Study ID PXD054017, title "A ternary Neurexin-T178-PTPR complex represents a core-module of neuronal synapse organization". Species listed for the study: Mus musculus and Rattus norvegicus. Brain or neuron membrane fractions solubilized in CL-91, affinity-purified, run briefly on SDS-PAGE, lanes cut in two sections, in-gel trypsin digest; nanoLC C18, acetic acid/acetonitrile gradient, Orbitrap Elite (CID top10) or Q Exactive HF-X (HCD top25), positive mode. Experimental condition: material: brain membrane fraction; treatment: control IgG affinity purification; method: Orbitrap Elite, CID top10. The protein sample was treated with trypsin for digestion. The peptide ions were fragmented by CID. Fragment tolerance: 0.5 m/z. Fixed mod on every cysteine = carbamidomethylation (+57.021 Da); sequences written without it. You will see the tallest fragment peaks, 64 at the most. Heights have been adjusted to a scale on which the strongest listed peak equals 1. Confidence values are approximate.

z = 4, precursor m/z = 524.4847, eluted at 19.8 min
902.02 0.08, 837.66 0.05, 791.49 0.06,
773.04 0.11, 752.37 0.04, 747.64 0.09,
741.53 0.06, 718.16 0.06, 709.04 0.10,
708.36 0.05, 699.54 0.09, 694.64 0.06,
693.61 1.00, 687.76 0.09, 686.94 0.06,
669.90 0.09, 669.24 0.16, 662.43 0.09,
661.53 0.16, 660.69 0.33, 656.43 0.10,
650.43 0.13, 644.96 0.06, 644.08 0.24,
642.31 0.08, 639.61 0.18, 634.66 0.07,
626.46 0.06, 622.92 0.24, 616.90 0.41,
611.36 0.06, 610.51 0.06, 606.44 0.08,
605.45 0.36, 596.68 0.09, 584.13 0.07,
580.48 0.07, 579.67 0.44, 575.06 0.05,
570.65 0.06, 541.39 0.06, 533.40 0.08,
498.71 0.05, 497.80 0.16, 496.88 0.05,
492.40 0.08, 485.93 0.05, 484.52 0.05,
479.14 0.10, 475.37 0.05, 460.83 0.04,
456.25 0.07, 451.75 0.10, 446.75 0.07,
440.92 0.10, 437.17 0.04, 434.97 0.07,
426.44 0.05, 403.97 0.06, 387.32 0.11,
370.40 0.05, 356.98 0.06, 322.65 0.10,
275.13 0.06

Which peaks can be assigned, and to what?
275.13	y(2)
533.40	y(4)
579.67	y(14)(3+) or b(10)-H2O(2+)
605.45	y(9)(2+)
622.92	y(15)(3+)
642.31	b(6)-NH3
650.43	b(16)(3+) or y(16)-H2O(3+)
656.43	y(16)(3+)
669.24	y(10)(2+)
747.64	y(12)(2+)
773.04	b(13)-H2O(2+)
791.49	y(6)
902.02	b(15)-H2O(2+)

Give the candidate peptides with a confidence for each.
QTEDKGVQCEEEEEEKK (very high, 99%)

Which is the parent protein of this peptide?
Gephyrin (Gphn, Q8BUV3, Mus musculus), residues 204 to 220; number of other genes with the same peptide: 1.